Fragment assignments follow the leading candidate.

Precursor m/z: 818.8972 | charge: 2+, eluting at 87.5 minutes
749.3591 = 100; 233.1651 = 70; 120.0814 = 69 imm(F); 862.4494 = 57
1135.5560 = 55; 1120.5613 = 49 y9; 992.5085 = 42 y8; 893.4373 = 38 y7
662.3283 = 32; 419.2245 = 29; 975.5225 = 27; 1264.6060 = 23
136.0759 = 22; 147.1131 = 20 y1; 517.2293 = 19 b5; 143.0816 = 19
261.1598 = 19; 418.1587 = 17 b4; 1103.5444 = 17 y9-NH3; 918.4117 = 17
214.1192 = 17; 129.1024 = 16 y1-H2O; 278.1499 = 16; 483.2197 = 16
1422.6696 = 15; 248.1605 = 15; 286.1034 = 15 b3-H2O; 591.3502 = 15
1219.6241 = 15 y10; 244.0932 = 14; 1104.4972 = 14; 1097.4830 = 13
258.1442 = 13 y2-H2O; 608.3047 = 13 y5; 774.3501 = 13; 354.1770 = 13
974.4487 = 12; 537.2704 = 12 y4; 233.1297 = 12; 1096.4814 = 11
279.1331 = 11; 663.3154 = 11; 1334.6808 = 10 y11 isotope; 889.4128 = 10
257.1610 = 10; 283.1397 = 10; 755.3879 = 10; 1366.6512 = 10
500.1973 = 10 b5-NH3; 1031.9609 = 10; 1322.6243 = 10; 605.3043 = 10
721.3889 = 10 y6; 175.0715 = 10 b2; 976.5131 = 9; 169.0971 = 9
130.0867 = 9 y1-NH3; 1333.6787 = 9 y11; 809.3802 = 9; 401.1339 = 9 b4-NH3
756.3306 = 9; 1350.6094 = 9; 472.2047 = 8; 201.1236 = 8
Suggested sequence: SSENVQVD(+57.02)LANFEK
ID confidence: 90%
Calculated mass: 1635.7740 Da
Mass error: +3.6 ppm
Protein: 5'-3' exoribonuclease 1 (XRN1, P22147)
Taxon: Saccharomyces cerevisiae
Neutral mass: 1635.780 Da
Order not shown by the fragments: N11-E13

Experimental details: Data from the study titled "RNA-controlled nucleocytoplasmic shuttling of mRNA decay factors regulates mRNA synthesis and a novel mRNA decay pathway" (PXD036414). The sample analysed here came from Saccharomyces cerevisiae. The sample: treatment: anti-FLAG pull-down (bait Xrn1-FLAG); extract: SDS-PAGE in-gel tryptic digest. Protease: trypsin. Setup: Q Exactive, HCD.